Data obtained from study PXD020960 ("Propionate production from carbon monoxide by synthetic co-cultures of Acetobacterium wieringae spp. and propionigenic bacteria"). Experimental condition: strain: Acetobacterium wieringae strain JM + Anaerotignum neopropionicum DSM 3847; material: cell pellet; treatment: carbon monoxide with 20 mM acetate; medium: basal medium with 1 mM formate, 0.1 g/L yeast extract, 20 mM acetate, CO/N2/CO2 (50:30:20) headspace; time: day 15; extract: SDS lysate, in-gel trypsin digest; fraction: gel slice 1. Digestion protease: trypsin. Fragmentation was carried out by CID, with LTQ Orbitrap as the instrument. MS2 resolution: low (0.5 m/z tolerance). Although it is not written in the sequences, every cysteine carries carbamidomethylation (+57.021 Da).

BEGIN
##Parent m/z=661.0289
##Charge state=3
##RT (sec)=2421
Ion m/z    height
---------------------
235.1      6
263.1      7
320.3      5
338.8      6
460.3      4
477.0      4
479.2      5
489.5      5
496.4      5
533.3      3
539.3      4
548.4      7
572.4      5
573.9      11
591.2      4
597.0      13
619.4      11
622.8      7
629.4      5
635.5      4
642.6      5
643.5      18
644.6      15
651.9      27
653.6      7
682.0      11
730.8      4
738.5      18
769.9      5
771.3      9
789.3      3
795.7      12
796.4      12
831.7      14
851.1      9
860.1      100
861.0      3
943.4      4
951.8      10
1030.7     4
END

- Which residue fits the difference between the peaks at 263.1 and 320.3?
  A residue mass of 57.0, that of glycine (G), matches the observed gap of 57.2.

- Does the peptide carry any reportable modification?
  Negative.

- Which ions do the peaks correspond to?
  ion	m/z
a2	235.1
b2	263.1
b3	320.3
y16+++	573.9
y10++	597.0
b6	619.4
y11++	653.6
y12++	682.0
y13++	738.5
b8	789.3
y14++	796.4
y15++	831.7
y16-H2O++	851.1
y16++	860.1
y8	951.8
b10	1030.7

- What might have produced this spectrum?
  DFGADLGLKLPENTLHIK
Estimated confidence: 99%

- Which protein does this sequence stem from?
  Molybdopterin-dependent oxidoreductase (LNN31_12300, A0ABY6HB41, Acetobacterium wieringae), residues 194 to 211 (shared; other genes: 2).

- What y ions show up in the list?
  y8, y10, y11, y12, y13, y14, y15 and y16.

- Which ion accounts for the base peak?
  m/z 860.1 represents y16++, namely the last 16 residues (GADLGLKLPENTLHIK), charge 2+.